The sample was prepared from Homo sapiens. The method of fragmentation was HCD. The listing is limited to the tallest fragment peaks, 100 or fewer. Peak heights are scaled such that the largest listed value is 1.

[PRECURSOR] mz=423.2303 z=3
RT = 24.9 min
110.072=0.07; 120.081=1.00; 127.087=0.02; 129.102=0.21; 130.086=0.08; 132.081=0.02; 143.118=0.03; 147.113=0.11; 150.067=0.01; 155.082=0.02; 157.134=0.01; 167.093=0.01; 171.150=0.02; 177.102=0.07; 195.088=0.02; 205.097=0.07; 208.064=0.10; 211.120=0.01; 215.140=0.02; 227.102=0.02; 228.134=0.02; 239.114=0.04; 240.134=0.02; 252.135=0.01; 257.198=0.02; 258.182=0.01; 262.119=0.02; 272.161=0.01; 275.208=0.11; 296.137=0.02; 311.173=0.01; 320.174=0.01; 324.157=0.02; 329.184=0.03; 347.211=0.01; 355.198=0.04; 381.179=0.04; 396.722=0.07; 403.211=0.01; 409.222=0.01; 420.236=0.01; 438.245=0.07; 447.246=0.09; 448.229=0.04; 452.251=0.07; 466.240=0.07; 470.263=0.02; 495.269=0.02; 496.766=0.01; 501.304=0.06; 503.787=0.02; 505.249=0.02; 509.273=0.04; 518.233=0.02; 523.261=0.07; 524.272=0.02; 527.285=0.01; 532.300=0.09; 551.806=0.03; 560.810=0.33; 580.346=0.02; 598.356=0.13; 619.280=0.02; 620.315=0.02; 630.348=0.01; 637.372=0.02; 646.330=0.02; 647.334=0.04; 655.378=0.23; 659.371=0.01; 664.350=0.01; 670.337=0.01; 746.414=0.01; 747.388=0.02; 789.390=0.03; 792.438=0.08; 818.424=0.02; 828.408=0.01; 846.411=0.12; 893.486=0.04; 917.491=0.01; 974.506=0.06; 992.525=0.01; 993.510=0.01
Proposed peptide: FGGITHGPPEKK
Assignment confidence: very strong, 99%
Mods: none | Bonds covered: 10 of 11 | Protein match: Very long-chain specific acyl-CoA dehydrogenase, mitochondrial (ACADVL, P49748) | Location: 288-299 | Order not fixed by the main ion series: P9-E10
Ion assignments:
110.072,imm H
120.081,imm F
127.087,internal-GP-CO
129.102,y1-H2O
130.086,y1-NH3
147.113,y1
155.082,internal-GP
167.093,internal-HG-CO
177.102,a2
195.088,internal-HG
205.097,b2
211.120,internal-TH-CO
215.140,internal-IT
227.102,internal-PE
228.134,internal-GGI
239.114,internal-TH
252.135,internal-GPP
257.198,y2-H2O
258.182,y2-NH3
262.119,b3
272.161,internal-GIT
275.208,y2
296.137,internal-THG
324.157,internal-PPE
329.184,internal-GGIT
355.198,internal-PEK
381.179,internal-GPPE
396.722,y7^2+
409.222,internal-GITH
438.245,y8-H2O^2+
447.246,y8^2+
452.251,internal-PPEK
501.304,y4
503.787,y9^2+
532.300,y10^2+
551.806,y11-H2O^2+
560.810,y11^2+
580.346,y5-H2O
598.356,y5
637.372,y6-H2O
655.378,y6
670.337,b7
792.438,y7
893.486,y8